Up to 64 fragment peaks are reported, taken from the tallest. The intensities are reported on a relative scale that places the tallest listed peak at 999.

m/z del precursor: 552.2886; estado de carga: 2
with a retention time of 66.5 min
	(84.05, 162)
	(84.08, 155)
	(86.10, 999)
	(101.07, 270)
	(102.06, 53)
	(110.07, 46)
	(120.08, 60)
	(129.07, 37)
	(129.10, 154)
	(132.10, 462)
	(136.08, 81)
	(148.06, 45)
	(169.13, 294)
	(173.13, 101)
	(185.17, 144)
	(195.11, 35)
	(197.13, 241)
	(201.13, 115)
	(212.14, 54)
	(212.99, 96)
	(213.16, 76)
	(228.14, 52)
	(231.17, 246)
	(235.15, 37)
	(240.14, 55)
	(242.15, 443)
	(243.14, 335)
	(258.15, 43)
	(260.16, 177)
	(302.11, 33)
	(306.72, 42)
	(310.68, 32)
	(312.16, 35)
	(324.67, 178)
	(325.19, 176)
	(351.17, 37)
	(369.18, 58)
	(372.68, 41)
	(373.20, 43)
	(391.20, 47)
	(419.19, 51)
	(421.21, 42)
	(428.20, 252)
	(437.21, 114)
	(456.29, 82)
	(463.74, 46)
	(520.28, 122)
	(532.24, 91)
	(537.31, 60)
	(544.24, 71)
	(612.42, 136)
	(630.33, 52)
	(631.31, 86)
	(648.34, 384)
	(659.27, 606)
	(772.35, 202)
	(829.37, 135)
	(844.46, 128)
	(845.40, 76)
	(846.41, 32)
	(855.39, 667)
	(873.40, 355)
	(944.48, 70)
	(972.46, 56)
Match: REEEDITVL (prob. 0.99)
Modifications: none
Elemental formula: C46H78N12O19
Calculated mass: 1102.5506 Da
Precursor mass error: +10.9 ppm
Intensity explained: 47%
From protein: Proline/serine-rich coiled-coil protein 1 (PSRC1, Q6PGN9)
Residues: 27-35
Protein's organism: Homo sapiens
Labelled peaks:
- imm. L/I, 86.10
- b7-H2O+, 855.39
- b5+, 659.27
- y1+, 132.10
- b7+, 873.40
- b7-H2O++, 428.20
- y2+, 231.17
- b6+, 772.35
- imm. E-H2O, 84.05
- internal TV, 201.13
- b7++, 437.21
- internal TV-CO, 173.13
- y2-H2O+, 213.16
- a7+, 845.40
- b4+, 544.24
- imm. E, 102.06
- a7+ isotope, 846.41
Further peaks fit a co-eluting peptide: KEYVQPVQL [z=2] - b2+ 258.15, y2+ 260.16, b3+ 421.21, y4+ 456.29, b4+ 520.28, b5+ 648.34, b7+ 844.46

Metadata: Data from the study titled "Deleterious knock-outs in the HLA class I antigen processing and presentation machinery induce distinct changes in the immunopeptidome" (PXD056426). The material is from Homo sapiens. Sample conditions: strain: HAP1; material: cultured cells; extract: HLA class I immunopeptides (W6/32 immunoprecipitation). Digestion enzyme: none used. Precursors were fragmented using HCD; instrument: Q Exactive HF.